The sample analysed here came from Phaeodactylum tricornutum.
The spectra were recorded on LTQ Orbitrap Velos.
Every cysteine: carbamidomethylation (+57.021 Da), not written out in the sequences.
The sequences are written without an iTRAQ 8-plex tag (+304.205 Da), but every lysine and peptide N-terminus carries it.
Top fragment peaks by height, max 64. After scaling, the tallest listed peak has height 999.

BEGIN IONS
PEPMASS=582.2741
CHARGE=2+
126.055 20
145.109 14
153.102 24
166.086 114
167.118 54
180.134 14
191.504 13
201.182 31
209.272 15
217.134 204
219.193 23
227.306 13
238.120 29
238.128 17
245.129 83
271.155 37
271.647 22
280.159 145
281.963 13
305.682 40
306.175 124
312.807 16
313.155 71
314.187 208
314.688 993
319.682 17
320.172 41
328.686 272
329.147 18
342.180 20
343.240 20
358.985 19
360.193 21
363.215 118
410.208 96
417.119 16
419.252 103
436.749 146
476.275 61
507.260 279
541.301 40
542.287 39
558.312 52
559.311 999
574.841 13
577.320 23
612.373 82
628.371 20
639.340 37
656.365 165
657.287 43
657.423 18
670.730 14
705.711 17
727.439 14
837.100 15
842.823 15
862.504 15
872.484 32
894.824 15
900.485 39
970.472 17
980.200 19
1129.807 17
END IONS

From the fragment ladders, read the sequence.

The precursor at m/z 582.2741 with charge 2+ has a neutral mass of 1162.534 Da.

y ladder, read from the C-terminal end, beginning with water plus a proton (19.018):
y1 166.086: +147.068 = F
y2 313.155: +147.069 = F
y3 410.208: +97.053 = P
y4 507.260: +97.052 = P
Interval from the last y ion to the full peptide (MH+): 656.28 = a stretch that the mass alone does not identify

b-ion series, N-terminus onward, starting at 1.007 (a proton):
b1 419.252: +418.245 = N with the terminal +304.21
b2 476.275: +57.023 = G
b3 657.287: +181.012 = T(+79.97)

The peptide comes out as NGT[Phospho]PPFF, calculated mass 1162.537 Da.

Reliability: very high, 99%
Peak labels: 166.086 is y_1+ +F | 313.155 is y_2+ +F | 410.208 is y_3+ +P | 507.260 is y_4+ +P | 419.252 is b_1+ +N | 476.275 is b_2+ +G | 657.287 is b_3+ +T[Phospho] | 559.311 is b_3-H3PO4+ | 656.365 is b_4-H3PO4+ | 900.485 is b_6-H3PO4+ | 342.180 is internal PPF